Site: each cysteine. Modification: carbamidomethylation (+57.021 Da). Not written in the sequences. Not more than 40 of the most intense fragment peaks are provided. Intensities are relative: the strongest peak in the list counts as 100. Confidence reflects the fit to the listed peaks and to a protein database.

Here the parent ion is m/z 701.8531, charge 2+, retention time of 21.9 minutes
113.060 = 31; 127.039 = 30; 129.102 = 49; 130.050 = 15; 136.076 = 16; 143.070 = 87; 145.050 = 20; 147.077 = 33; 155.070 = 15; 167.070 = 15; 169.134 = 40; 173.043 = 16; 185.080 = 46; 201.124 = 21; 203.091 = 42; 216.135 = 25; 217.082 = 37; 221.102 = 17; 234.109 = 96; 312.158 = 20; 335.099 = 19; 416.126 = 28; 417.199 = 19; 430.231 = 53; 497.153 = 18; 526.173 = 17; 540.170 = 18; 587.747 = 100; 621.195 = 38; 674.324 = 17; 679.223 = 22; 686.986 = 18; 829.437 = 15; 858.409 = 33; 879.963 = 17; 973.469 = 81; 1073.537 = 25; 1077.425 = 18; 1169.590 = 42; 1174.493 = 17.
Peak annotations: y1-NH3 (130.050); y1 (147.077); b2 (217.082); y2 (234.109); b3-H2O (312.158); b4 (417.199); y4 (430.231); y6 (674.324); y8 (858.409); b9 (973.469); y10 (1073.537); b11 (1169.590)
Best match: DTLSKPSPM[+15.9949]PVSQ (0.98)
Mods: oxidation on M9 | Formula: C59H99N15O22S | Error: +7.6 ppm | Bond coverage: 8 of 12 | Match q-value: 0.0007 | From protein: Chromogranin-A (CHGA, P10645) | Location: 42-54 | Protein's organism: Homo sapiens | Precursor neutral mass: 1401.692 Da | Order not fixed by the main ion series: D1-T2, P6-S7, P8-M9, P10-V11

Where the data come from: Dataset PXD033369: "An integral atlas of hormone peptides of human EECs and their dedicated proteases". The origin of the sample is Homo sapiens. Lysates: urea lysis, methanol/chloroform peptide extraction; supernatants acidified. Reduction/alkylation, Oasis HLB SPE. Nano-LC C18 (Poroshell 50 cm), 95 min gradient, Orbitrap Exploris 480 DDA, stepped HCD. Recorded for this sample: genotype: wild type. Which protease was used? None; the peptides were measured undigested. Mass spectrometer used: Orbitrap Exploris 480.